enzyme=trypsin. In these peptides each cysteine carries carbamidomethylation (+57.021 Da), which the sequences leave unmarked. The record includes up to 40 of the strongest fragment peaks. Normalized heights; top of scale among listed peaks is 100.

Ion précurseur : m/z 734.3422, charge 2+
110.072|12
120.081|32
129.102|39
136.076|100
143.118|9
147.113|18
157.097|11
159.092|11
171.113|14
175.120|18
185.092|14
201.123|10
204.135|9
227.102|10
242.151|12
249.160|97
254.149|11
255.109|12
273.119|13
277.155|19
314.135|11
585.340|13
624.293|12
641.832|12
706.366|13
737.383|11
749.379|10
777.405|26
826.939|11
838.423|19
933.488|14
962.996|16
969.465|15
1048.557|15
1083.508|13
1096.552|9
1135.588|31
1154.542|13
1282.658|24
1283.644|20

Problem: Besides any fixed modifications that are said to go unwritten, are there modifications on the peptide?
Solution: None to report.

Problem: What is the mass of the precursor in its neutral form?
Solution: The neutral mass is 1466.670 Da, from (m/z − 1.00728) × 2.

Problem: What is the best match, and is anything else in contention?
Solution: SPEANMTLGNFMR 0.99

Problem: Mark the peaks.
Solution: {"120.081": "immonium F", "157.097": "a2", "175.120": "y1", "185.092": "b2", "314.135": "b3", "624.293": "y5", "737.383": "y6", "838.423": "y7", "969.465": "y8", "1083.508": "y9", "1154.542": "y10"}

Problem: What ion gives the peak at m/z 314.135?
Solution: m/z 314.135: b3, the first 3 residues (SPE), charge 1+.

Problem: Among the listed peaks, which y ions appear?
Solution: y1, y5, y6, y7, y8, y9 and y10.